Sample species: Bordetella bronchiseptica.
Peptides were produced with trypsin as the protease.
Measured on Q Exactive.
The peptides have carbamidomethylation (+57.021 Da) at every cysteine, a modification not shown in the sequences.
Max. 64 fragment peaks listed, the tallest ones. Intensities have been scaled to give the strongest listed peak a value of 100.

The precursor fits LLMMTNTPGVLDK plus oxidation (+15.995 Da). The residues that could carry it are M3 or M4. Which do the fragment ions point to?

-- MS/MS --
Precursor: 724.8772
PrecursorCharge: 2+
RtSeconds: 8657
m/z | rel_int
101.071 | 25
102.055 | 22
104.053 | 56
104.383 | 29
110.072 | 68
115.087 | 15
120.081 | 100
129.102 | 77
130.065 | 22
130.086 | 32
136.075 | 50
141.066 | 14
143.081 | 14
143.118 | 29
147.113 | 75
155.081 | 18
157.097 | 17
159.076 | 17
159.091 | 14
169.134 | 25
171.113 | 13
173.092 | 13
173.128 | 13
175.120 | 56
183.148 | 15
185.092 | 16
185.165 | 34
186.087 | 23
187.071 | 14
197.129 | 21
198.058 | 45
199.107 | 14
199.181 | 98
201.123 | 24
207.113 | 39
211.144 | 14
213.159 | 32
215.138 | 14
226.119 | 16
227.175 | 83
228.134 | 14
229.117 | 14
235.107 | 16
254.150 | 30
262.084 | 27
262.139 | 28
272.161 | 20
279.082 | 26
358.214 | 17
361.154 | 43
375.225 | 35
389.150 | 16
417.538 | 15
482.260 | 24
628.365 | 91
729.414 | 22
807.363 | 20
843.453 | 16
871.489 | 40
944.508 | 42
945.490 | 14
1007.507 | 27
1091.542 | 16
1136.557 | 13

The site that agrees with b3 at 358.214 and y10 at 1091.542 is M4 and not M3. The peptide is LLMM[Oxidation]TNTPGVLDK; the site is M4.

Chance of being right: 99%
Explained peaks:
147.113  y1
262.139  y2
375.225  y3
628.365  y6
729.414  y7
843.453  y8
944.508  y9
1091.542  y10
227.175  b2
358.214  b3
129.102  y1-H2O
130.086  y1-NH3
199.181  a2
254.150  int(PGV)
482.260  int(PGVLD)
104.053  imm(M)